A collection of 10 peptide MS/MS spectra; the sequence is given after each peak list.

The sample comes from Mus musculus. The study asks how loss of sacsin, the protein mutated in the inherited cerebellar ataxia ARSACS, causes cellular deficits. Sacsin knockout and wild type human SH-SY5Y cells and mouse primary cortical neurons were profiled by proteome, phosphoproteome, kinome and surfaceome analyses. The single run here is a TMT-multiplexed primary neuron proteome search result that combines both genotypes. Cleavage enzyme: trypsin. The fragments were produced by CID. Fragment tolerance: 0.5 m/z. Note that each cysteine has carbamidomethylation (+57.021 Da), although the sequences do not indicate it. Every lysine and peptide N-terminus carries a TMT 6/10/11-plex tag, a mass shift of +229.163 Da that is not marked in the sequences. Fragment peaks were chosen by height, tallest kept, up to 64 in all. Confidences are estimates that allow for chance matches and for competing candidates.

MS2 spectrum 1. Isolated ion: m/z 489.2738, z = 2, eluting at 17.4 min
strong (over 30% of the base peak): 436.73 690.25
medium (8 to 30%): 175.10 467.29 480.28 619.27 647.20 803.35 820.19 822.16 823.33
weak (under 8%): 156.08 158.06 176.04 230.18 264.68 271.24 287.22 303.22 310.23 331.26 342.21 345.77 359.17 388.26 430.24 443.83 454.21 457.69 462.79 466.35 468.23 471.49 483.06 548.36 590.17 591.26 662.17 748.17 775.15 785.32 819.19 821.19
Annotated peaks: 175.10 y_1 +R | 647.20 y_6 | 331.26 b_1 +T | 548.36 b_3 +GC | 619.27 b_4 +A | 690.25 b_5 +A | 803.35 b_6 +L | 158.06 y_1-17 | 271.24 y_2-17 | 480.28 p-18^2
First choice: TGCAALR
How sure: high, 99%
Chemical formula: C37[13C]4H73N12[15N]O12S
Precursor mass error: +0.4 ppm
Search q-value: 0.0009
Protein match: Gigaxonin (Gan, Q8CA72)

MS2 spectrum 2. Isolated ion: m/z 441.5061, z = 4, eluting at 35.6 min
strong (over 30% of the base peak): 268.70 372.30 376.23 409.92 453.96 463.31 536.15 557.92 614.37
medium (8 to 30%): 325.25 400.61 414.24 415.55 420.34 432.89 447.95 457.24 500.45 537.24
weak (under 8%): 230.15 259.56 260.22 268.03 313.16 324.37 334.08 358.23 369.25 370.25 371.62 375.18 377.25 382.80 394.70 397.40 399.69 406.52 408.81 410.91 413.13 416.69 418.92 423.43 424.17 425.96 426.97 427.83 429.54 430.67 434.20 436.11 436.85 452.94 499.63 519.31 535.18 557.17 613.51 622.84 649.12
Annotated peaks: 376.23 y_1 +K | 536.15 y_2 +C | 268.70 y_2^2 | 325.25 y_3^2 +L | 418.92 b_5^2 | 500.45 b_6^2 +Y | 557.92 b_7^2 +D | 372.30 b_7^3 | 614.37 b_8^2 +L | 463.31 b_9^3 +C | 409.92 b_5-18^2 or b_8^3 | 377.25 y_1 isotope | 537.24 y_2 isotope
First choice: RLTHVYDLCK
How sure: high, 98%
Chemical formula: C73[13C]8H133N19[15N]2O20S
Precursor mass error: -0.7 ppm
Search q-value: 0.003
Protein match: DNA-directed RNA polymerase II subunit RPB1 (Polr2a, P08775)

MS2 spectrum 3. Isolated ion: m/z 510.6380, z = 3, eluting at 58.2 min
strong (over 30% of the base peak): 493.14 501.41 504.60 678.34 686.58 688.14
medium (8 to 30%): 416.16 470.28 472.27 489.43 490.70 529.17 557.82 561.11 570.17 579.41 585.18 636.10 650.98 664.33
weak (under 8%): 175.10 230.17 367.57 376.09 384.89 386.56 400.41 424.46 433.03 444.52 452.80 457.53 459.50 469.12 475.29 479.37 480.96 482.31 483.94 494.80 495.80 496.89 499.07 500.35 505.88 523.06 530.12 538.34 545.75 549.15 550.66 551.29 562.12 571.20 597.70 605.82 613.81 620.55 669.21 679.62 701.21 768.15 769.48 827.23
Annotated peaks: 175.10 y_1 +R | 452.80 y_5^2 | 557.82 y_7^2 +IP | 416.16 b_1 +W | 529.17 b_2 +I | 585.18 b_5^2 +PWK | 613.81 b_6^2 +G | 678.34 b_7^2 +E | 501.41 y_6^2 or a_2 | 504.60 p-18^3 | 530.12 b_2 isotope
First choice: WIPWKGER
How sure: high, 98%
Chemical formula: C68[13C]8H114N16[15N]2O15
Precursor mass error: +0.1 ppm
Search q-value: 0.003
Protein match: Ubiquitin carboxyl-terminal hydrolase MINDY-1 (Mindy1, Q76LS9)

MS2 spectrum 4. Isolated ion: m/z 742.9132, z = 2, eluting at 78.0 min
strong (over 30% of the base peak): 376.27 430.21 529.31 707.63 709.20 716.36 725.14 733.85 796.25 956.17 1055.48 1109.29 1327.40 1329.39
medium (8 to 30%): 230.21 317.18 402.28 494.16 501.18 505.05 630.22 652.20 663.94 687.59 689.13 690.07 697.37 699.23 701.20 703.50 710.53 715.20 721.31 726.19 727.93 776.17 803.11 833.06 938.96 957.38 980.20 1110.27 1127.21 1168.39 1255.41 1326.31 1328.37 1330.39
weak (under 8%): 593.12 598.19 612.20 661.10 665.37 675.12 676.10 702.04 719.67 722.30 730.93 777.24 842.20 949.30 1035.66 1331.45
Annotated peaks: 376.27 y_1 +K | 505.05 y_2 +E | 652.20 y_3 +F | 709.20 y_4 +G | 796.25 y_5 +S | 956.17 y_6 +C | 1055.48 y_7 +V | 1168.39 y_8 +L | 317.18 b_1 +S | 430.21 b_2 +L | 529.31 b_3 +V | 689.13 b_4 +C | 776.17 b_5 +S | 833.06 b_6 +G | 980.20 b_7 +F | 1109.29 b_8 +E | 402.28 a_2 | 501.18 a_3 | 661.10 a_4 | 733.85 p-18^2 | 690.07 b_4 isotope | 777.24 b_5 isotope | 1110.27 b_8 isotope
First choice: SLVCSGFEK
How sure: high, 99%
Chemical formula: C60[13C]8H111N13[15N]2O19S
Precursor mass error: +0.5 ppm
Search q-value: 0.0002
Protein match: Cx9C motif-containing protein 4 (Cmc4, Q61908)

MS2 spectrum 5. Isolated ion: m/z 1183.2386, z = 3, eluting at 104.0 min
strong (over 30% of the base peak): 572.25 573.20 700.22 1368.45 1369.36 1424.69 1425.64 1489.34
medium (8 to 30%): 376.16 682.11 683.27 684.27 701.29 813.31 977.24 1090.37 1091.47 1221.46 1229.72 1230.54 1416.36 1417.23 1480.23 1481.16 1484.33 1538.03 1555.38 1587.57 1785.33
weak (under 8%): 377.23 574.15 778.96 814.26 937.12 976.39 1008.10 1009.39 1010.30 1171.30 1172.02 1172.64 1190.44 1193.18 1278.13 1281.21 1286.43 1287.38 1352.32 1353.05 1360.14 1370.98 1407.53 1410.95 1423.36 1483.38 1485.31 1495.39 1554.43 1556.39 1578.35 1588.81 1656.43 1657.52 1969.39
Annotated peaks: 376.16 y_1 +K | 572.25 y_3 +PV | 700.22 y_4 +Q | 813.31 y_5 +I | 976.39 y_6 +Y | 1090.37 y_7 +N | 778.96 b_5 | 937.12 b_7 +GT | 1008.10 b_8 +A | 1281.21 b_11 +GSE | 1352.32 b_12 +A | 1483.38 b_13 +M | 1554.43 b_14 +A | 1229.72 b_22^2 | 1286.43 b_23^2 +N | 1368.45 b_24^2 +Y | 1424.69 b_25^2 +I | 682.11 y_4-18 | 683.27 y_4-17 | 377.23 y_1 isotope | 573.20 y_3 isotope | 684.27 y_4-17 isotope | 701.29 y_4 isotope | 814.26 y_5 isotope
First choice: SSMDEGTAGSEAMATEEMSNLVNYIQPVK
How sure: high, 99%
Chemical formula: C143[13C]8H245N35[15N]2O54S3
Precursor mass error: +0.2 ppm
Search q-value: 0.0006

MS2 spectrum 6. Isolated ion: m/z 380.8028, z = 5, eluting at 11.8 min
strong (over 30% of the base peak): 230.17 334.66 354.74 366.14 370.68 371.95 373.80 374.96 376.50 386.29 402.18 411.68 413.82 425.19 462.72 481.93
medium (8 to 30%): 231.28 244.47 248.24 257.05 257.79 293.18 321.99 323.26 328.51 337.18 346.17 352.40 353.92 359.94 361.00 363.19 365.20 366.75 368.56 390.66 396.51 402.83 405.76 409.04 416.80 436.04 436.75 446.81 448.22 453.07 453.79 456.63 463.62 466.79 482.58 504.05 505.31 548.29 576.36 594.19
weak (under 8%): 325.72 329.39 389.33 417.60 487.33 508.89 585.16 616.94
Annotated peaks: 376.50 y_1 +K | 505.31 y_2 +E | 446.81 y_5^2 +SHY | 504.05 y_6^2 +N | 585.16 y_7^2 +Y | 548.29 b_7^2 | 616.94 b_8^2 +H | 411.68 b_8^3 | 487.33 y_2-18 | 366.14 b_7^3 or b_4^2 | 576.36 b_3-18 or y_7-18^2
First choice: VQHHYNSHYEK
How sure: high, 99%
Chemical formula: C80[13C]8H128N22[15N]2O23
Precursor mass error: -0.9 ppm
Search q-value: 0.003

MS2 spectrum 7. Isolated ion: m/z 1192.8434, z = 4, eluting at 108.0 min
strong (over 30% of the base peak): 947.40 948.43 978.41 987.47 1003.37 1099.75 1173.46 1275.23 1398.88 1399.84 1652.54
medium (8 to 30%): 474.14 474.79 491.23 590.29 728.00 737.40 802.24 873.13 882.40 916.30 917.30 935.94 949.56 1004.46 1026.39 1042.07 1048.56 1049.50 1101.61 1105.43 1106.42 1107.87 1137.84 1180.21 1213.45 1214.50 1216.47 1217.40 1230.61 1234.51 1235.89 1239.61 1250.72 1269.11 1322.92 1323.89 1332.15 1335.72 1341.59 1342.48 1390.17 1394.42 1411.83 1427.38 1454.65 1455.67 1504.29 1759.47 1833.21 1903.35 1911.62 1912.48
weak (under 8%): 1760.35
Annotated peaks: 491.23 y_2 +DK | 590.29 y_3 +V | 737.40 y_4 +F | 947.40 y_6 +PL | 1048.56 y_7 +T | 1105.43 y_8 +G | 1234.51 y_9 +E | 987.47 y_17^2 | 1107.87 y_19^2 +NQ | 1239.61 y_21^2 +DF | 1332.15 y_23^2 +GQ | 1411.83 y_24^2 +C | 802.24 b_5 | 916.30 b_6 +N | 1003.37 b_7 +S | 1213.45 b_9 +PL | 1341.59 b_10 +Q | 1454.65 b_11 +I | 1398.88 b_22^2 | 1911.62 b_33^2 | 1216.47 y_9-18 | 474.14 y_2-17 or y_6^2 | 917.30 b_6 isotope | 948.43 y_6 isotope | 1004.46 b_7 isotope | 1049.50 y_7 isotope | 1106.42 y_8 isotope | 1214.50 b_9 isotope | 1217.40 y_9-18 isotope | 1342.48 b_10 isotope | 1455.67 b_11 isotope
First choice: ELGCINSPLQIDDDFCGQDFNQPLGGTVTIEGTPLFVDK
How sure: high, 99%
Chemical formula: C204[13C]8H329N49[15N]2O69S2
Precursor mass error: -0.2 ppm
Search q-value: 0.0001
Protein match: Plexin-A1 (Plxna1, P70206)

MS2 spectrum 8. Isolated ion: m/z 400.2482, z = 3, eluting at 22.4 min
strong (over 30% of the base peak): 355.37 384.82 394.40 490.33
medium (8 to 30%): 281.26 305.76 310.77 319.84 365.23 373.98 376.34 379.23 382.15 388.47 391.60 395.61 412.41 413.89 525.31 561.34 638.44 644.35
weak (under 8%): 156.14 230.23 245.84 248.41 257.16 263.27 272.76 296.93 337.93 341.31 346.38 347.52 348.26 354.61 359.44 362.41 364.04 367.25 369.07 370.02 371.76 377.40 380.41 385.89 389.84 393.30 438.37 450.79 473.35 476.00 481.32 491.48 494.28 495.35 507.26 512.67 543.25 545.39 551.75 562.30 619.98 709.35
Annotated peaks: 376.34 y_1 +K | 490.33 y_2 +N | 561.34 y_3 +A | 281.26 y_3^2 | 367.25 b_1 +H | 438.37 b_2 +A | 525.31 b_3 +S | 638.44 b_4 +I | 319.84 b_4^2 | 709.35 b_5 +A | 355.37 b_5^2 | 412.41 b_6^2 +N | 473.35 y_2-17 | 507.26 b_3-18 | 310.77 b_4-18^2 | 394.40 p-18^3 | 377.40 y_1 isotope | 491.48 y_2 isotope | 562.30 y_3 isotope
First choice: HASIANK
How sure: high, 99%
Chemical formula: C47[13C]8H93N13[15N]2O14
Precursor mass error: -0.6 ppm
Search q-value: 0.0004
Protein match: N-acetylglucosamine-1-phosphotransferase subunits alpha/beta (Gnptab, Q69ZN6)

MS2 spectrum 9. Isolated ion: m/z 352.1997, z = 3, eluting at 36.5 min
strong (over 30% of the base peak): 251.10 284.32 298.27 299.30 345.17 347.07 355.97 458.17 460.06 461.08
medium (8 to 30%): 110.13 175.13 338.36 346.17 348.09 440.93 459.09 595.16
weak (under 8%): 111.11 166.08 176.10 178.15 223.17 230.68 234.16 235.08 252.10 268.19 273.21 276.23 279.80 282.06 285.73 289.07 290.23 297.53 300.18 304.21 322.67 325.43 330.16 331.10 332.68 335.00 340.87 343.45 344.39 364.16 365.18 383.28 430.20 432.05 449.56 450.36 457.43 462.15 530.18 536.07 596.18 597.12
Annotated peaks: 175.13 y_1 +R | 347.07 y_3 +GD | 460.06 y_4 +L | 230.68 y_4^2 | 355.97 y_6^2 +LH | 345.17 b_1 +D | 458.17 b_2 +L | 595.16 b_3 +H | 298.27 b_3^2 | 383.28 b_5^2 +LG | 440.93 b_6^2 +D | 110.13 Imm-H | 459.09 b_2 isotope | 461.08 y_4 isotope | 596.18 b_3 isotope
First choice: DLHLGDR
How sure: high, 99%
Chemical formula: C42[13C]4H76N13[15N]O14
Precursor mass error: +0.3 ppm
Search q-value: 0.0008

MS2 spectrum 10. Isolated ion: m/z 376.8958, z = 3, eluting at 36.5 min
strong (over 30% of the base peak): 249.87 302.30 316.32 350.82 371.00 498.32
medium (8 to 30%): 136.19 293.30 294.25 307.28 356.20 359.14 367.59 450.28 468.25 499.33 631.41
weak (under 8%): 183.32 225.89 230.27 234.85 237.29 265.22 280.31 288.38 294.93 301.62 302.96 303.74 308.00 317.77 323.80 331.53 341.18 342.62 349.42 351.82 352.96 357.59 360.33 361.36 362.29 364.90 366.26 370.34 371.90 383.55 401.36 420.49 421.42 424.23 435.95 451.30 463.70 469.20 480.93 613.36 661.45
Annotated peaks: 288.38 y_2 +LR | 401.36 y_3 +I | 498.32 y_4 +P | 249.87 y_4^2 | 331.53 y_5^2 +Y | 468.25 b_2 +HT | 234.85 b_2^2 | 631.41 b_3 +Y | 316.32 b_3^2 | 364.90 b_4^2 +P | 450.28 b_2-18 | 371.00 p-18^3 | 136.19 Imm-Y | 451.30 b_2-18 isotope | 469.20 b_2 isotope | 499.33 y_4 isotope
First choice: HTYPILR
How sure: high, 98%
Chemical formula: C50[13C]4H86N13[15N]O12
Precursor mass error: +0.1 ppm
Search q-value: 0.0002
Protein match: Calsenilin (Kcnip3, Q9QXT8)